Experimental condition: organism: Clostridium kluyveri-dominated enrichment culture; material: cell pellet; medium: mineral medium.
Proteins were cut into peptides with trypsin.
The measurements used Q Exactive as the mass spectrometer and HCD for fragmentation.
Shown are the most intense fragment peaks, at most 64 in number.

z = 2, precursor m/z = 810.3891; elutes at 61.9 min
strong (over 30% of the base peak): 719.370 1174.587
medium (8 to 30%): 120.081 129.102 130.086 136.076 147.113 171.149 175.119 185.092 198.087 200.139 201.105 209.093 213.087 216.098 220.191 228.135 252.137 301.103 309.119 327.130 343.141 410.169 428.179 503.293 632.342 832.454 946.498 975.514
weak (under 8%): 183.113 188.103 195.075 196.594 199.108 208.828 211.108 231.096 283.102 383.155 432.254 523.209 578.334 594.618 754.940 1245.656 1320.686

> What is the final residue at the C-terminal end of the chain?
Arginine (R).

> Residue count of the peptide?
The peptide has 15 residues.

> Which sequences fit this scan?
ETNTPMNISEAGISR
Reliability: 0.99

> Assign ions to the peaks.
{"y_1": 175.119, "internal TN-CO": 188.103, "internal TN-H2O": 198.087, "internal TP": 199.108, "internal NI-CO": 200.139, "b_2-H2O": 213.087, "internal TN": 216.098, "internal NI": 228.135, "b_2": 231.096, "b_3-H2O": 327.130, "internal PMN": 343.141, "b_4-H2O": 428.179, "y_4": 432.254, "y_5": 503.293, "y_6": 632.342, "y_7": 719.370, "y_8": 832.454, "y_9": 946.498, "y_11": 1174.587}

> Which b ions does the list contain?
b2.

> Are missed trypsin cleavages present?
No site was missed.

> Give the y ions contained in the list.
y1, y4, y5, y6, y7, y8, y9 and y11.